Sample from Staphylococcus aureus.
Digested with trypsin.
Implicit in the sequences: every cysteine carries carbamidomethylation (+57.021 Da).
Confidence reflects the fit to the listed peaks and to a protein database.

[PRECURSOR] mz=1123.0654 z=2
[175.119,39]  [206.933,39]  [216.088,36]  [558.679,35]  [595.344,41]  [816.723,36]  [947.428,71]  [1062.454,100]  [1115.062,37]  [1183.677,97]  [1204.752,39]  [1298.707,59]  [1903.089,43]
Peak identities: {"175.119": "y1+ +R", "1183.677": "y11+", "1298.707": "y12+ +D", "947.428": "b8+", "1062.454": "b9+ +D"}
Leading candidate: VFNREEGDDTLSPGVNQLVR (confidence 60%)
Measured neutral mass: 2244.116 Da